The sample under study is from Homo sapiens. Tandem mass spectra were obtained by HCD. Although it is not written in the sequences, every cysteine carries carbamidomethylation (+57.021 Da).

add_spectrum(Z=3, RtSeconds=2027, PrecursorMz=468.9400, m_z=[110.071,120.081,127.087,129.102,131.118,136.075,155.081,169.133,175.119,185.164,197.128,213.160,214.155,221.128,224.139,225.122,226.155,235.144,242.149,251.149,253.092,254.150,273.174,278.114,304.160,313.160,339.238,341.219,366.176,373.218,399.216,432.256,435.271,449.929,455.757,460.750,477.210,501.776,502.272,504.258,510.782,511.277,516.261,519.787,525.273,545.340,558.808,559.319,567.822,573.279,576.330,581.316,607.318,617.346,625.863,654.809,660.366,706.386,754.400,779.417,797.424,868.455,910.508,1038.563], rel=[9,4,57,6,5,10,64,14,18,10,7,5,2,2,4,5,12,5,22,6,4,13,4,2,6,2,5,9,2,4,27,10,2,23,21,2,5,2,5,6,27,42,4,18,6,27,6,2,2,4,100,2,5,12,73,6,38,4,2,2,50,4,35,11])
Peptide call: GPVLQLHDLKRE
Probability: 0.90
Other candidates: none
Modifications: none | Formula: C62H105N19O18 | Error: +6.9 ppm | Matched intensity: 85% | Bonds covered: 10 of 11 | From protein: Cell surface glycoprotein MUC18 (MCAM, P43121) | Residues: 389-400 | Stretches of unproven order: R11-E12
Annotated peaks: 110.07 is immonium H, 127.09 is a2, 155.08 is b2, 169.13 is internal PV-CO, 185.16 is internal VL-CO, 197.13 is internal PV, 213.16 is internal VL, 214.16 is internal LQ-CO, 226.16 is a3, 242.15 is internal LQ, 251.15 is internal LH, 253.09 is internal HD, 254.15 is b3, 273.17 is y4 2+, 304.16 is y2, 341.22 is internal VLQ, 366.18 is internal LHD, 373.22 is b7 2+, 399.22 is y6 2+, 432.26 is y3, 449.93 is y11 3+, 455.76 is y7 2+, 510.78 is y8-H2O 2+, 511.28 is y8-NH3 2+, 519.79 is y8 2+, 545.34 is y4, 576.33 is y9 2+, 617.35 is y10-NH3 2+, 625.86 is y10 2+, 660.37 is y5, 779.42 is y6-H2O, 797.42 is y6, 910.51 is y7, 1038.56 is y8